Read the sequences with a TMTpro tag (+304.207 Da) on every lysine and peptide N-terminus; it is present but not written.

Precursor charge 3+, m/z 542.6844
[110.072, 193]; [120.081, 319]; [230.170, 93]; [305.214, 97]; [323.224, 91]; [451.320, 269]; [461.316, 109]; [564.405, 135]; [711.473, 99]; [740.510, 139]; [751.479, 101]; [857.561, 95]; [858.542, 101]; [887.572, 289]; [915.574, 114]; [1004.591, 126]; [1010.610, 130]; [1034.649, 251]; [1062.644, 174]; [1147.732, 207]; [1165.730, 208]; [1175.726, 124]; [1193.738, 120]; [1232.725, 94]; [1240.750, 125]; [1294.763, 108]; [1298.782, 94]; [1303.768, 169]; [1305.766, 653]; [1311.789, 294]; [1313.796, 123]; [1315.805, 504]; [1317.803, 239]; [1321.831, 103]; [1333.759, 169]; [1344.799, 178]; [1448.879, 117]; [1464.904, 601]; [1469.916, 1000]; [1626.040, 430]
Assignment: RPPLFFLK 99%
Chemical formula: C68[13C]14H130N14[15N]4O15 | Monoisotopic mass: 1625.0314 Da | Backbone bonds with an ion: 5 of 7 | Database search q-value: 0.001 | From protein: ABC-type organic anion transporter ABCA8 (ABCA8, O94911) | Protein positions: 431-438 | Protein's organism: Homo sapiens
Matched peaks:
| m/z | ion |
|---|---|
| 120.08 | immonium F |
| 305.21 | cleaved tag |
| 451.32 | y1 |
| 461.32 | b1 |
| 564.41 | y2 |
| 711.47 | y3 |
| 751.48 | b4-NH3 |
| 858.54 | y4 |
| 915.57 | b5 |
| 1034.65 | a6 |
| 1062.64 | b6 |
| 1147.73 | a7 |
| 1165.73 | y7 |
| 1175.73 | b7 |
| 1626.04 | prec |

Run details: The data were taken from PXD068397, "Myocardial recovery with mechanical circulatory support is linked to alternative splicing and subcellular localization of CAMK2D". Organism(s): Homo sapiens. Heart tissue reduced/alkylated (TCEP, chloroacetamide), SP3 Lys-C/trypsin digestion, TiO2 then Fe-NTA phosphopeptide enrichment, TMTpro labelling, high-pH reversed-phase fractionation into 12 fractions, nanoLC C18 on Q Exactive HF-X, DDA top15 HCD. The protease here was trypsin. The spectra were recorded on Q Exactive HF-X. Multiply charged fragments may be listed at their singly charged m/z, since the data were charge-deconvoluted.